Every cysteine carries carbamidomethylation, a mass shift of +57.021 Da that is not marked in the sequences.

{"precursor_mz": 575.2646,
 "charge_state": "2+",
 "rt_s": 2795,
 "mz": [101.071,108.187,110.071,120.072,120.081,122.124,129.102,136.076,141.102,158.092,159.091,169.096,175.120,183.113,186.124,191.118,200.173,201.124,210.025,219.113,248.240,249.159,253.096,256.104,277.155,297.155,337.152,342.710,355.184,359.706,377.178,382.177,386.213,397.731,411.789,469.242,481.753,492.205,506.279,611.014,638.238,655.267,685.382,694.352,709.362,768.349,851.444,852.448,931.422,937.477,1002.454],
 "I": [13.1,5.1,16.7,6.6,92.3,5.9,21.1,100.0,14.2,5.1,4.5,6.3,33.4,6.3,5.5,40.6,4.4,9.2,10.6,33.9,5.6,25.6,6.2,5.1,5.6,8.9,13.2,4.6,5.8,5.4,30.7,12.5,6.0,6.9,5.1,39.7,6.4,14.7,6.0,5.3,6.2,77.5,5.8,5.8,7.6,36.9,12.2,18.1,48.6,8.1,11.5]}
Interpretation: FAYLYDSDR
Reliability: 99%
Modifications: none
Precursor error: +0.7 ppm
Cleavages seen: 7 of 8
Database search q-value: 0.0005
Peaks accounted for: y(1) +R (175.120), y(3) +SD (377.178), y(4) +D (492.205), y(5) +Y (655.267), y(6) +L (768.349), y(7) +Y (931.422), y(8) +A (1002.454), b(2) +FA (219.113), b(3) +Y (382.177), y(1)-NH3 (158.092), y(5)-NH3 (638.238), a(2) (191.118), internal YL-CO (249.159), internal YL (277.155), immonium F (120.081), immonium Y (136.076)

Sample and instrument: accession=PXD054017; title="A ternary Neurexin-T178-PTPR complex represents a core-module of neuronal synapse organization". The study covers Mus musculus and Rattus norvegicus. Recorded for this sample: genotype: T178B knockdown (shRNA); treatment: affinity purification with anti-PTPRS; method: Q Exactive HF-X, HCD top25. Proteins were subjected to digestion with trypsin.